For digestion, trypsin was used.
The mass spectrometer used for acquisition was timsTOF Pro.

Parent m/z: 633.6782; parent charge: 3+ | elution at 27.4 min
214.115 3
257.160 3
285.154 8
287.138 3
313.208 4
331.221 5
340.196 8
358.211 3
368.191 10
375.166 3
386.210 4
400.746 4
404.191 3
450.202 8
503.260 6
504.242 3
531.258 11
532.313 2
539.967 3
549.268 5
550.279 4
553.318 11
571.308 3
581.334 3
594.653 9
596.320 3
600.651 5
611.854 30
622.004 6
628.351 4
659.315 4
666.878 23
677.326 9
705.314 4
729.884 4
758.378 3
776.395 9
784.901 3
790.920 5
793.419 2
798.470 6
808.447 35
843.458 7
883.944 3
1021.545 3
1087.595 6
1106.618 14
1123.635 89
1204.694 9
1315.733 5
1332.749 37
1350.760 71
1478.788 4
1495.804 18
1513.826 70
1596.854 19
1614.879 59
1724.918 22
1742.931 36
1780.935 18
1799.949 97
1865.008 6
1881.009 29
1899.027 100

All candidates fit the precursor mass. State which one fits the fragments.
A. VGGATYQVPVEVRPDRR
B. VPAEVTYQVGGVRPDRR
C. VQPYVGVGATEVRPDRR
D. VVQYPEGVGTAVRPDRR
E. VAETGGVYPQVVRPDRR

Answer: A
The b and y ion matches total 16 for A, 5 for B, 6 for C, 5 for D and 5 for E.

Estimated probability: 99%
Labelled peaks: 257.160 a4, 285.154 b4, 313.208 y2-H2O, 331.221 y2, 368.191 b5-H2O, 531.258 b6-H2O, 549.268 b6, 553.318 y9-H2O(2+), 611.854 y10(2+), 659.315 b7-H2O, 666.878 y11-H2O(2+), 677.326 b7, 758.378 b8-H2O, 776.395 b8, 784.901 b15(2+), 798.470 y6, 843.458 y14(2+), 1106.618 y9-NH3, 1123.635 y9, 1204.694 y10-H2O, 1332.749 y11-H2O, 1350.760 y11, 1495.804 y12-H2O, 1513.826 y12, 1596.854 y13-H2O, 1614.879 y13, 1724.918 b16, 1742.931 y15, 1799.949 y16, 1899.027 precursor